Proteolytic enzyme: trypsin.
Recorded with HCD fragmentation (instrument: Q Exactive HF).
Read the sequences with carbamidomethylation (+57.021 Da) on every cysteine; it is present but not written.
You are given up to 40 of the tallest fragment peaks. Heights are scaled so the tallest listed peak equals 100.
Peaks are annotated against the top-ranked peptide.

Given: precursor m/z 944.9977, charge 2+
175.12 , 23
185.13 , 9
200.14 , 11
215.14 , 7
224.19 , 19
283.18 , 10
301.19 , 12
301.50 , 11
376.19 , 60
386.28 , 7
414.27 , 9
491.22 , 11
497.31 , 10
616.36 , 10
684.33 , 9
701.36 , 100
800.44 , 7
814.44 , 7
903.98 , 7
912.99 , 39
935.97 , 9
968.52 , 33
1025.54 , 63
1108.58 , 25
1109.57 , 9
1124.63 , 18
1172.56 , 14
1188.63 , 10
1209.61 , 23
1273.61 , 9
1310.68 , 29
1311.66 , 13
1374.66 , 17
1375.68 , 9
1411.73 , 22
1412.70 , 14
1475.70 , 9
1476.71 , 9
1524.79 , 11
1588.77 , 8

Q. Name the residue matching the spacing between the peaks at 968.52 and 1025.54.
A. The spacing of 57.02 matches glycine (G), whose residue mass is 57.02.

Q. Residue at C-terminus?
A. That is arginine (R).

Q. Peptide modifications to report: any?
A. Reportable modification: yes; oxidation on M8.

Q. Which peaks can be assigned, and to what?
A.
701.36,y6
1025.54,y10
376.19,y3
912.99,precursor-CH4SO++
968.52,y9
1310.68,y13-CH4SO
175.12,y1
1124.63,b12-CH4SO
1374.66,y13
1172.56,y11
301.19,b3
1524.79,y15-CH4SO
491.22,y4
200.14,b2
616.36,b6
497.31,b5-H2O
283.18,b3-H2O
1188.63,b12
935.97,precursor-H2O++
1476.71,y14 isotope
1273.61,y12
414.27,b4
684.33,y6-NH3
1475.70,y14
1588.77,y15
814.44,y7
215.14,internal TL

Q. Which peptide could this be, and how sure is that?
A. {"KATLTTTM[+15.9949]GPGIPLDSNR": "very high"}

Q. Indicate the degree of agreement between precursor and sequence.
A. The calculated m/z equals 944.9935; accordingly, the error equals +4.5 ppm.

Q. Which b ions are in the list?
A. b2, b3, b4, b6 and b12.

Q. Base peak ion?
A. That's y6 at m/z 701.36, in other words the last 6 residues (PLDSNR), charge 1+.